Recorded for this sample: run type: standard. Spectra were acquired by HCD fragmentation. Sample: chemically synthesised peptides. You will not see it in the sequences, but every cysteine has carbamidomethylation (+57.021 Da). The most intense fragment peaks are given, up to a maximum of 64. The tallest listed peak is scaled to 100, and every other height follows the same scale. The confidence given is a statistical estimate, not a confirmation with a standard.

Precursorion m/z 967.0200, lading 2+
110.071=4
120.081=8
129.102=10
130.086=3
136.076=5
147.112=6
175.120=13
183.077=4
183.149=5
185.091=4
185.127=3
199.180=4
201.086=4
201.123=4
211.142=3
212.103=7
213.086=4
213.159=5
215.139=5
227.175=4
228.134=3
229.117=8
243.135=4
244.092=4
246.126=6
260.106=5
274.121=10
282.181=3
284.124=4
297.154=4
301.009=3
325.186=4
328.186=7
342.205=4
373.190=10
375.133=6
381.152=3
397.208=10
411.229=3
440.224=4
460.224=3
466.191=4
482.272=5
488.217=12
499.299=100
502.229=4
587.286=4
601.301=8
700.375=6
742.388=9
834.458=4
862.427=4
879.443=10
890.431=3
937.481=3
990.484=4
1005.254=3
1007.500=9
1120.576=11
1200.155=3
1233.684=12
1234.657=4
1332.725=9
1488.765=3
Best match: IDVCIVLLQHGADPNIR - secure, 99%
Formula: C84H141N25O25S | Precursor error: +0.2 ppm | Intensity explained: 72% | Cleavages seen: 11 of 16 | Measured neutral mass: 1932.025 Da | Order not fixed by the main ion series: I1-D2, G11-D13, P14-I16
Assigned peaks:
- y1, 175.120
- y4, 499.299
- y7, 742.388
- y8, 879.443
- y8^2, 440.224
- y9, 1007.500
- y10, 1120.576
- y11, 1233.684
- y12, 1332.725
- b2, 229.117
- b3, 328.186
- b4, 488.217
- b5, 601.301
- b6, 700.375
- y4-NH3, 482.272
- y8-NH3, 862.427
- y9-NH3, 990.484
- a2, 201.123
- a4, 460.224
- internal DP-CO, 185.091
- internal LL-CO, 199.180
- internal PN, 212.103
- internal DP, 213.086
- internal IV, 213.159
- internal LL, 227.175
- internal NI, 228.134
- internal GAD, 244.092
- internal CI-CO, 246.126
- internal VC, 260.106
- internal CI, 274.121
- internal ADP, 284.124
- internal PNI, 325.186
- internal VCI, 373.190
- internal DVC, 375.133
- internal HGAD, 381.152
- immonium H, 110.071